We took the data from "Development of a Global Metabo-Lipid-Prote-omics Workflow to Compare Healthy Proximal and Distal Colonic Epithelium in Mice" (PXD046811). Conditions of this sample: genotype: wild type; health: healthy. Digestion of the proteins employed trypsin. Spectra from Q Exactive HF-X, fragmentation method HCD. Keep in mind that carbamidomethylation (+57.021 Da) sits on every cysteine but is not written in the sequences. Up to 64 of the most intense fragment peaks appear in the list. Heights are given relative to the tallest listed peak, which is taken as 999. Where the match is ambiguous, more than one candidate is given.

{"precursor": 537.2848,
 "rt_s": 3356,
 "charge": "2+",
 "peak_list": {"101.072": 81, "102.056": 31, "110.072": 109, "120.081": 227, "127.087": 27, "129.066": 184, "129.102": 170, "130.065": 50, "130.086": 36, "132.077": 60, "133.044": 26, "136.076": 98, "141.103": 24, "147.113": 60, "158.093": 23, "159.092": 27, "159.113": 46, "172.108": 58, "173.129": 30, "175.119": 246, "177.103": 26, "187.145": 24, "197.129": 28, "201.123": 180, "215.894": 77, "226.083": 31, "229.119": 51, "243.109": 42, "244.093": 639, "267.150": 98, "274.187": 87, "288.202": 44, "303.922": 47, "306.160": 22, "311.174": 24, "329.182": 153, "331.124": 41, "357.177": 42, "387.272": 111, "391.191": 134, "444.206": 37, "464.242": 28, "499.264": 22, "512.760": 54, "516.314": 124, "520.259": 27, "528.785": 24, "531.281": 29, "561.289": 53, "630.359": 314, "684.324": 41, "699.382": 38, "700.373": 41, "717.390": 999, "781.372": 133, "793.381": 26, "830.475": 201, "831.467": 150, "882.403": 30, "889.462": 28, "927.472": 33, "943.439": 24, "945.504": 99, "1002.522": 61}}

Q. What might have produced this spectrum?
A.
* AGDLSNELVR | near certain

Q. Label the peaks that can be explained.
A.
717.390 y6+
244.093 b3+
630.359 y5+
175.119 y1+
830.475 y7+
129.066 b2+
201.123 internal-LS
329.182 a4+
516.314 y4+
387.272 y3+
945.504 y8+
274.187 y2+
101.072 a2+
1002.522 y9+
229.119 internal-DL
357.177 b4+
331.124 internal-SNE
699.382 y6-H2O+
444.206 b5+
226.083 b3-H2O+
102.056 Imm-E
173.129 internal-LS-CO
158.093 y1-NH3+

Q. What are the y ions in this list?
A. y1, y2, y3, y4, y5, y6, y7, y8 and y9.

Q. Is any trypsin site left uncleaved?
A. Missed sites: 0.

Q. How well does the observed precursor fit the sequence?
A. The deviation from the calculated m/z of 537.2829 is +3.5 ppm.